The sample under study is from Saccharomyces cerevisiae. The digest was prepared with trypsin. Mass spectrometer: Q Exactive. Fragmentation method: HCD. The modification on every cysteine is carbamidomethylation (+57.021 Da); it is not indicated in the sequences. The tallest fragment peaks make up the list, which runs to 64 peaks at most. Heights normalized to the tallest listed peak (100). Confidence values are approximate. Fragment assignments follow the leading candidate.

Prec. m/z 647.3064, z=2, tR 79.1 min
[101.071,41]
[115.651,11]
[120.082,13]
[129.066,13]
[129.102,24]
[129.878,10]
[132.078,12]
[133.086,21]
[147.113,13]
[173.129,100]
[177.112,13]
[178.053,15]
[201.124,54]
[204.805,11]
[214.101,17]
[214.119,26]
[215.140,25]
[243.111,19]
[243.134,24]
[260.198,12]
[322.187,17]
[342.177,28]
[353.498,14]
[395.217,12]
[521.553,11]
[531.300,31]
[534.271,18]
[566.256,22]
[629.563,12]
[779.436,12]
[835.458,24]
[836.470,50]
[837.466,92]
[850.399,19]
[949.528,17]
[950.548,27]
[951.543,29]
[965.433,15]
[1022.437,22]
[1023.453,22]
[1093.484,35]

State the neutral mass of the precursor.
1292.598 Da, the result of (m/z minus 1.00728) times 2.

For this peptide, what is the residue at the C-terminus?
Residue: arginine (R).

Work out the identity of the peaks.
173.129	a(2)
201.124	b(2)
1093.484	y(10)
566.256	y(4)
1022.437	y(9)
850.399	y(7)
322.187	y(2)
965.433	y(8)
120.082	Imm-F

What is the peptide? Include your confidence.
SIAGDGNIEDFR
Confidence: confident

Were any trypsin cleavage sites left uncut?
No, none.

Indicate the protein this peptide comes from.
Dynamin-related protein DNM1 (DNM1, P54861), residues 629 to 640.

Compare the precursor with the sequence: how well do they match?
Theoretical m/z 647.3071; mass error -1.1 ppm.